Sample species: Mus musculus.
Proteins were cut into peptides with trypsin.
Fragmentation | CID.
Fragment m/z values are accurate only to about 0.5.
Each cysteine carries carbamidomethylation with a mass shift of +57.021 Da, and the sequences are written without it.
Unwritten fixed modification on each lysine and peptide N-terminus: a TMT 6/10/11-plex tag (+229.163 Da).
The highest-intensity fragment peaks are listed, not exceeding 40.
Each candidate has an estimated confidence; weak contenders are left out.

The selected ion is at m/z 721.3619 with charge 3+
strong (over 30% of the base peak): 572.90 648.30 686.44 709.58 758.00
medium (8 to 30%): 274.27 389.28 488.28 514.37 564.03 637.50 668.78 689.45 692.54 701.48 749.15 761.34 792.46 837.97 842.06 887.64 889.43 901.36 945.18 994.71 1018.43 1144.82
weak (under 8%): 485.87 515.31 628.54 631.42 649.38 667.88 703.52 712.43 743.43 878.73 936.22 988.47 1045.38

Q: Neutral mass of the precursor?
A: Mass (neutral) 2161.064 Da, computed as (m/z − 1.00728) × 3.

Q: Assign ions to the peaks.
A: 758.00 = b13++, 648.30 = y5, 572.90 = b10++, 994.71 = b17++, 389.28 = y3, 887.64 = b15++, 1018.43 = y8, 837.97 = b14++, 761.34 = y6, 945.18 = b16++, 488.28 = y4, 701.48 = b12++ or y13-H2O++, 889.43 = y7, 749.15 = b13-H2O++, 274.27 = y2, 637.50 = b11++, 1144.82 = b10, 514.37 = a3 or b9-H2O++, 692.54 = b12-H2O++, 564.03 = b10-H2O++, 901.36 = b7, 628.54 = b11-H2O++, 988.47 = b8, 1045.38 = b9, 649.38 = y5 isotope, 936.22 = b16-H2O++

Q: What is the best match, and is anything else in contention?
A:
1. SPQSNGTSGVEQICVDVR	99%

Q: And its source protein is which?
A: Neuronal membrane glycoprotein M6-b (Gpm6b, P35803), residues 213 to 230.

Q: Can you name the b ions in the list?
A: b7, b8, b9, b10, b11, b13, b14, b15, b16 and b17.

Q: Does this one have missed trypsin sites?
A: None were missed.

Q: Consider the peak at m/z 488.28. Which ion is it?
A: The peak at m/z 488.28 is y4: the last 4 residues (VDVR), charge 1+.